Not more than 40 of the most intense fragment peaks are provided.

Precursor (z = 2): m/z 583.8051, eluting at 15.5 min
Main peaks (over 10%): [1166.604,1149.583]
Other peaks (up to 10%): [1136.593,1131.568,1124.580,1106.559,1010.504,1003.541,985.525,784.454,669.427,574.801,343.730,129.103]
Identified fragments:
y9+ 1010.504
b5+ 669.427
b6+ 784.454
b9+ 985.525
prec-H2O++ 574.801
prec+ 1166.604
Likeliest peptide: RRLSRDSGGY (highly likely)
PTMs: none
Chemical formula: C47H79N19O16
Mass error: +0.4 ppm
Matched intensity: 68%
Bonds covered: 4 of 9
Protein: Protein tyrosine phosphatase receptor type C-associated protein (PTPRCAP, Q14761)
Precursor neutral mass: 1165.596 Da
Order not fixed by the main ion series: R2-R5, S7-G9

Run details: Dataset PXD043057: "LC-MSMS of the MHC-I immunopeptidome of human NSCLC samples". The specimen is from Homo sapiens. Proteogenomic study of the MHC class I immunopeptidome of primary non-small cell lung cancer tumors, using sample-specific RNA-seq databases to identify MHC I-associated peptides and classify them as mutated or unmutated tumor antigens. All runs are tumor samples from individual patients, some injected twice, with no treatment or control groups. Sample details: material: lung tumor tissue; clinical group: non-small cell lung carcinoma; extract: MHC class I immunoprecipitation (W6/32), eluted peptides. Take into account that no protease digestion was applied to these peptides. The mass spectrometer was orbitrap.